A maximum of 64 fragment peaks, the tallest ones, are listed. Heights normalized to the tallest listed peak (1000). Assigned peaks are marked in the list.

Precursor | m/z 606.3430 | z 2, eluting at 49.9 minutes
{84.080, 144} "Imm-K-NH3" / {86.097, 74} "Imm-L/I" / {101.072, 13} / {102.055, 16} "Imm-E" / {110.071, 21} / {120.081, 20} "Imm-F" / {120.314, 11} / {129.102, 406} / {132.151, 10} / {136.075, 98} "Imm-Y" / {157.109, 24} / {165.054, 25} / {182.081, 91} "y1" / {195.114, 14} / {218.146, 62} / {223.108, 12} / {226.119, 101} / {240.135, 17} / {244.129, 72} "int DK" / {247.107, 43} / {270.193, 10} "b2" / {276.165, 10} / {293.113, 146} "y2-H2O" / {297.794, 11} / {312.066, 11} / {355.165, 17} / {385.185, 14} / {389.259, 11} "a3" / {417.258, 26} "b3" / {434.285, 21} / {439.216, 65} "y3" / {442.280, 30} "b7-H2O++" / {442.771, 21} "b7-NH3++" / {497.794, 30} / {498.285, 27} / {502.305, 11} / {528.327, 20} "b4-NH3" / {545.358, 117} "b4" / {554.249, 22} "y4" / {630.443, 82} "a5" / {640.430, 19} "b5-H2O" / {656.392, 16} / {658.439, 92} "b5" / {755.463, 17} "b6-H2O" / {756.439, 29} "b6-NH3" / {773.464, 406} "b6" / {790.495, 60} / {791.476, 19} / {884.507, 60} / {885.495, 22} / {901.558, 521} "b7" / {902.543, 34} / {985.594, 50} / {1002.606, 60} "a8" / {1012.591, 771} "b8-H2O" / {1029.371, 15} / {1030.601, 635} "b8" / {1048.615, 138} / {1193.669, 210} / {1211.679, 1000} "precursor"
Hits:
1. RLFKIDKEY (prob. 0.99)
Formula: C57H90N14O15
Neutral mass: 1210.671 Da
Order not fixed by the main ion series: R1-L2

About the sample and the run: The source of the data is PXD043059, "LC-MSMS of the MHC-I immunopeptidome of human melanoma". Organism: Homo sapiens. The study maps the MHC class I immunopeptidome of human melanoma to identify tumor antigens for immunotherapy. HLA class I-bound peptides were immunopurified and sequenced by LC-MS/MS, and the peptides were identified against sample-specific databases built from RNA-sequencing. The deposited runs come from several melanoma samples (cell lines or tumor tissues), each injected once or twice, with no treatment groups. Protease digestion: not performed. Spectra from orbitrap.